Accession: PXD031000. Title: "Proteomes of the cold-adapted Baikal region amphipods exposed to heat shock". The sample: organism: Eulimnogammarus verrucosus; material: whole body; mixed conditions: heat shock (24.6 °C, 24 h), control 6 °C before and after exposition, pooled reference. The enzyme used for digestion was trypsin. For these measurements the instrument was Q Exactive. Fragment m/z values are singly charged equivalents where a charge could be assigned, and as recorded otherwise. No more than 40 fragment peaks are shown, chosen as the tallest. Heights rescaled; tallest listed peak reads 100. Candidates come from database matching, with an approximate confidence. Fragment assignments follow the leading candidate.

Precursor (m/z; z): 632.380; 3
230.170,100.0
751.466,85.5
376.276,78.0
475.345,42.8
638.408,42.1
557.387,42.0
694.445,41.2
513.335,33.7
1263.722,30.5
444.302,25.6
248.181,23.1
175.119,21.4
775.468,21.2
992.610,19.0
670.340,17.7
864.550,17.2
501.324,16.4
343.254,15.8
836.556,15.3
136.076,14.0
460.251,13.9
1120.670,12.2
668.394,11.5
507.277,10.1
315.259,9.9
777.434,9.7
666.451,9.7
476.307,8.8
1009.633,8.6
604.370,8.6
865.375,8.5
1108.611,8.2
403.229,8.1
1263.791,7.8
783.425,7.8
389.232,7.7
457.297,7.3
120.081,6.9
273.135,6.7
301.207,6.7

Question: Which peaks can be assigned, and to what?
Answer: 136.076 [imm(Y)], 230.170 [cleaved tag], 315.259 [a1], 343.254 [b1], 376.276 [y1], 444.302 [b2], 475.345 [y2], 557.387 [b3], 638.408 [y3], 666.451 [a4], 694.445 [b4], 751.466 [b5], 775.468 [y4], 836.556 [a6], 864.550 [b6], 992.610 [b7], 1120.670 [b8]

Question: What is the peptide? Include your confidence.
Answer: [TMT6plex]-LTLHGLQQHYVK[TMT6plex]
Conf.: confident

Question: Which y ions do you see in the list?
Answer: y1, y2, y3 and y4.

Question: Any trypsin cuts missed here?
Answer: No site was missed.

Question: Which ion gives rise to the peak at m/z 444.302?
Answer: You are looking at b2 at m/z 444.302, which corresponds to the first 2 residues (LT), charge 1+.